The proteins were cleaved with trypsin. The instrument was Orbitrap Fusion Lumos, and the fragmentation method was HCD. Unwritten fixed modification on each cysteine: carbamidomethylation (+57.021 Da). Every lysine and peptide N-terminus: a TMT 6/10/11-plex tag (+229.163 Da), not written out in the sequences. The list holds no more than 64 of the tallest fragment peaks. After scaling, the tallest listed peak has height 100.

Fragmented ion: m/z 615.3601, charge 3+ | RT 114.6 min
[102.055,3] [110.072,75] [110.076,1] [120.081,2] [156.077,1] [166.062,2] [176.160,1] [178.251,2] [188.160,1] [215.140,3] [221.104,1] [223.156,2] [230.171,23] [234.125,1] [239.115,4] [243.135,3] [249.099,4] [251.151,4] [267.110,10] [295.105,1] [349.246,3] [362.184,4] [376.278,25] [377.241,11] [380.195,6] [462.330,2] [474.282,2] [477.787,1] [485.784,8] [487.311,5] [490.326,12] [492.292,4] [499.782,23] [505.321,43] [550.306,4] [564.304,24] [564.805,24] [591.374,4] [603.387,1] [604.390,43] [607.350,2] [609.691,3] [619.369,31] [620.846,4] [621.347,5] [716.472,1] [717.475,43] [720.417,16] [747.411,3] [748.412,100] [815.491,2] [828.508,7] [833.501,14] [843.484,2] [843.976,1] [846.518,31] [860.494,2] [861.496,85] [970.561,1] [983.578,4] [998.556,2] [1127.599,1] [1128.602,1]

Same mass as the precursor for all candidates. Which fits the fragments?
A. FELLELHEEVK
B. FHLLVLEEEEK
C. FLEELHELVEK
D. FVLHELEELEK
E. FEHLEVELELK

C, i.e. FLEELHELVEK. b and y ions with a match: 8 for A, 3 for B, 17 for C, 3 for D and 2 for E.

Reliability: confident
Assigned peaks: 376.278 (y1), 505.321 (y2), 604.390 (y3), 717.475 (y4), 846.518 (y5), 983.578 (y6), 492.292 (y6²⁺), 377.241 (b1), 490.326 (b2), 619.369 (b3), 748.412 (b4), 861.496 (b5), 998.556 (b6), 499.782 (b6²⁺), 1127.599 (b7), 564.304 (b7²⁺), 620.846 (b8²⁺), 487.311 (y2-H2O), 828.508 (y5-H2O), 843.484 (b5-H2O), 349.246 (a1), 462.330 (a2), 591.374 (a3), 720.417 (a4), 833.501 (a5), 970.561 (a6), 609.691 (prec-NH3³⁺), 215.140 (internal-LE-CO), 223.156 (internal-LH-CO), 239.115 (internal-HE-CO), 243.135 (internal-LE), 249.099 (internal-HE-H2O), 251.151 (internal-LH), 267.110 (internal-HE), 362.184 (internal-ELH-H2O), 380.195 (internal-ELH), 102.055 (E immonium), 110.072 (H immonium), 120.081 (F immonium), 230.171 (whole tag), 564.805 (b7²⁺ M+1), 621.347 (b8²⁺ M+1), 1128.602 (b7 M+1)